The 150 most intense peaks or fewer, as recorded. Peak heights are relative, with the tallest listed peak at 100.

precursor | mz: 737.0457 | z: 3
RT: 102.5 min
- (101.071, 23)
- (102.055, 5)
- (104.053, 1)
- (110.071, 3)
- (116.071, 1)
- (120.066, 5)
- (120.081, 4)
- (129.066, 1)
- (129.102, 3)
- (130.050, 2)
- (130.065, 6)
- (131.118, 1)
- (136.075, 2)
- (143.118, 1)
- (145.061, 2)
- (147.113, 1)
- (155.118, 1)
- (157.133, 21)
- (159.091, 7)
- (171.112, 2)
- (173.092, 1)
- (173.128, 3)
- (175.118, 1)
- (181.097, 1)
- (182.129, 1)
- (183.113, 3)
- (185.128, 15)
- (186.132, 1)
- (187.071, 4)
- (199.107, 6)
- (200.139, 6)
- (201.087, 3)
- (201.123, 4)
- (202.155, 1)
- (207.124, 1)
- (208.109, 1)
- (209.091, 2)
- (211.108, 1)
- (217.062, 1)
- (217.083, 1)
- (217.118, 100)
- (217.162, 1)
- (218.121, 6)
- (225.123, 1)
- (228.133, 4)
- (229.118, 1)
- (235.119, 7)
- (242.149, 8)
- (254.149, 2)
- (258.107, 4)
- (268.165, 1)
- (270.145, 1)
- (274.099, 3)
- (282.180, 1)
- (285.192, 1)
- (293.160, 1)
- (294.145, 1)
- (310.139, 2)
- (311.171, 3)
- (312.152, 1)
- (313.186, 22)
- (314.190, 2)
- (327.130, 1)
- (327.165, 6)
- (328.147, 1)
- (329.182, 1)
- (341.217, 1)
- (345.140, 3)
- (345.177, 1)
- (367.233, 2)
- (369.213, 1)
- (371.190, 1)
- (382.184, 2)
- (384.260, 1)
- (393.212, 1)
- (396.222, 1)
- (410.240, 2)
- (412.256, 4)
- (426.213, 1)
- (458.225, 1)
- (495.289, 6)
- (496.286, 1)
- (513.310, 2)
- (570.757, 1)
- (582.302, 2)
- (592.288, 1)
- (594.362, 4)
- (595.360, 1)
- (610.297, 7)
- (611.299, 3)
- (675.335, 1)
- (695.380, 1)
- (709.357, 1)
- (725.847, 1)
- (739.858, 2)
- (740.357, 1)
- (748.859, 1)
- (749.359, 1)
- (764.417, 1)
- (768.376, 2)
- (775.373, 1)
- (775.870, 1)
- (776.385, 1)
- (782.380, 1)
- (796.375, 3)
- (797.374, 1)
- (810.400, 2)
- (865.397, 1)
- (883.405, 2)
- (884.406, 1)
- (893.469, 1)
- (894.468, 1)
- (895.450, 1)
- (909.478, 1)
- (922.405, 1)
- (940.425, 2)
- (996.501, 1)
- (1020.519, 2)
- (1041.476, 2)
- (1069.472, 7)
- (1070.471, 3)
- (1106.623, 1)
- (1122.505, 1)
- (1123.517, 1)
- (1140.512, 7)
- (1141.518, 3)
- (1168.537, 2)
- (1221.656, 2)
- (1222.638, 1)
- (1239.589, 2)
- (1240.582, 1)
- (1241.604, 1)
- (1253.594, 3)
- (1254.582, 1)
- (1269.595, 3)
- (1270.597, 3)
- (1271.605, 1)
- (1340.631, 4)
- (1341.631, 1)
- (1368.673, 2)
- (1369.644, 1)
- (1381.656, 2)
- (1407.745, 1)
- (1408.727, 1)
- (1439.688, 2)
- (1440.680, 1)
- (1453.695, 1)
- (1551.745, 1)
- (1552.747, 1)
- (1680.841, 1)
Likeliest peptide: ALQVTVPHFLDWSGEALQPT
Confidence: highly likely
Modifications: none
Molecular formula: C102H153N25O30
Calculated mass: 2208.1215 Da
Mass error: -2.8 ppm
Intensity explained: 68%
Backbone bonds with an ion: 11 of 19
Protein: BPI fold-containing family B member 2 (BPIFB2, Q8N4F0)
Position in protein: 48-67
Observed mass: 2208.115 Da
Specificity: one end was not made by the enzyme
Order not shown by the fragments: A1-L2, V6-L10, S13-E15, A16-L17
Assigned peaks: 101.071 -> Imm-Q, 102.055 -> y1-H2O, 110.071 -> Imm-H, 120.066 -> y1, 120.081 -> Imm-F, 145.061 -> int SG, 157.133 -> a2, 159.091 -> Imm-W, 173.092 -> int EA-CO, 173.128 -> int VT-CO, 183.113 -> int VT-H2O, 185.128 -> b2, 186.132 -> b2 isotope, 187.071 -> int GE, 199.107 -> y2-H2O, 200.139 -> int QV-CO, 201.087 -> int EA, 201.123 -> int VT, 207.124 -> int PH-CO, 217.118 -> y2, 218.121 -> y2 isotope, 228.133 -> int QV, 229.118 -> int LD, 235.119 -> int PH, 242.149 -> int LQ, 258.107 -> int GEA, 285.192 -> a3, 311.171 -> int QVT-H2O, 313.186 -> b3, 314.190 -> b3 isotope, 327.165 -> y3-H2O, 328.147 -> y3-NH3, 329.182 -> int QVT, 341.217 -> int LQV, 345.140 -> int SGEA, 345.177 -> y3, 371.190 -> int GEAL, 384.260 -> a4, 410.240 -> int ALQP, 412.256 -> b4, 495.289 -> b5-H2O, 513.310 -> b5, 594.362 -> b6-H2O, 595.360 -> b6-H2O isotope, 610.297 -> int PHFLD, 611.299 -> int PHFLD isotope, 796.375 -> int PHFLDW, 797.374 -> int PHFLDW isotope, 1106.623 -> b10, 1221.656 -> b11, 1407.745 -> b12, 1680.841 -> b15

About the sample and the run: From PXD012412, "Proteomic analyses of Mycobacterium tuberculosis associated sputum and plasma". Organisms in this study: Mycobacterium tuberculosis and Homo sapiens. Sample conditions: extract: FASP tryptic digest. Digestion protease: trypsin. Fragmentation was carried out by HCD, with Q Exactive as the instrument.